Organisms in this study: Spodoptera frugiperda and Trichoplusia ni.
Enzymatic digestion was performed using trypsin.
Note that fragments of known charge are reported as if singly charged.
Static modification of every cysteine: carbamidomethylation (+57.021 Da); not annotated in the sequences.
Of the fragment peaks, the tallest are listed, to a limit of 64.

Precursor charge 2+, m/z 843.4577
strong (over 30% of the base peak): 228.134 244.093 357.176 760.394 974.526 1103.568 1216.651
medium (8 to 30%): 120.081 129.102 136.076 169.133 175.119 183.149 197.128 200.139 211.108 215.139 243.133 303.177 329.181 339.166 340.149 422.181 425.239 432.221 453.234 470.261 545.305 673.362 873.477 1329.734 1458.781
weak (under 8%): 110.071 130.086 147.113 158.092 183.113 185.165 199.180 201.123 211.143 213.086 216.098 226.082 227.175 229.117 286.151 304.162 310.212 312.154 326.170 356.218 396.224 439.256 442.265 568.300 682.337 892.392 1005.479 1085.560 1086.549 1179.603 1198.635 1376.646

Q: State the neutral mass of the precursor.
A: (m/z − 1.00728) × 2 = 1684.901 Da.

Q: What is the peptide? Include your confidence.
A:
#1 INELLETISQLEQR (confident, 99%)

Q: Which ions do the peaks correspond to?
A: 158.092 y1-NH3, 175.119 y1, 183.113 internal IS-H2O, 197.128 internal TI-H2O, 199.180 internal LL-CO, 200.139 a2, 201.123 internal IS, 211.108 b2-NH3, 215.139 internal TI, 216.098 internal SQ, 226.082 internal NE-H2O, 227.175 internal LL, 228.134 b2, 243.133 internal EL, 244.093 internal NE, 286.151 y2-NH3, 303.177 y2, 329.181 a3, 339.166 b3-H2O, 340.149 b3-NH3, 356.218 internal ELL, 357.176 b3, 432.221 y3, 442.265 a4, 453.234 b4-NH3, 470.261 b4, 545.305 y4, 673.362 y5, 760.394 y6, 873.477 y7, 974.526 y8, 1085.560 y9-H2O, 1086.549 y9-NH3, 1103.568 y9, 1198.635 y10-H2O, 1216.651 y10, 1329.734 y11, 1458.781 y12

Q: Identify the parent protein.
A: Muscle-specific protein 300 kDa isoform X1 (LOC118265080, A0A9R0F4L3, Spodoptera frugiperda), residues 16188 to 16201; number of other genes with the same peptide: 1.

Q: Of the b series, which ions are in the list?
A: b2, b3 and b4.

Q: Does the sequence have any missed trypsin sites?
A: The peptide contains none.

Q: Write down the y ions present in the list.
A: y1, y2, y3, y4, y5, y6, y7, y8, y9, y10, y11 and y12.